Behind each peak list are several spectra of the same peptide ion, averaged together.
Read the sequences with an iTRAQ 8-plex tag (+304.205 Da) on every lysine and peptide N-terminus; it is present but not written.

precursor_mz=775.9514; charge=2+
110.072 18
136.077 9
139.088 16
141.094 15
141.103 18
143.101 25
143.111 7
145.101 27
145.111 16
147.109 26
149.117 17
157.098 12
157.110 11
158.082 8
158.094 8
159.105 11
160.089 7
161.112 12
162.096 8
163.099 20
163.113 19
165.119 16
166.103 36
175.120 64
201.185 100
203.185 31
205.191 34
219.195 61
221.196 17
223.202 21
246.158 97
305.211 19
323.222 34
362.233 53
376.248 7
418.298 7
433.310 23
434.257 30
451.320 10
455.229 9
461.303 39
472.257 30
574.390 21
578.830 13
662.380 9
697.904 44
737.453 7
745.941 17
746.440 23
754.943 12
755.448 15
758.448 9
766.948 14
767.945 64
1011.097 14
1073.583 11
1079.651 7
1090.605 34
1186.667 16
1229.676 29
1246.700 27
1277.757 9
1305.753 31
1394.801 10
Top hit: GVLYSVRPEAR
Chance of being right: 0.99
Modified residues: only the fixed ones; Molecular formula: C62[13C]7H115N20[15N]O19; Monoisotopic mass: 1549.8883 Da; Matched intensity: 33%; Bonds covered: 7 of 10; From protein: Transcription termination/antitermination protein NusA (nusA, P0AFF6); Species: Escherichia coli; Order taken from the database: S5-R7, P8-E9
Identified fragments: immonium Y = 136.08, y1-18 = 157.11, y1-17 = 158.09, y1 = 175.12, y2 = 246.16, intact tag = 305.21, b1 = 362.23, a2 = 433.31, y4-17 = 455.23, b2 = 461.30, y4 = 472.26, b3 = 574.39, b4 = 737.45, precursor-18^2 = 766.95, y9-17 = 1073.58, b7 = 1079.65, y9 = 1090.61, a9 = 1277.76, b9 = 1305.75

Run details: Sample organism: Escherichia coli. The method of fragmentation was HCD.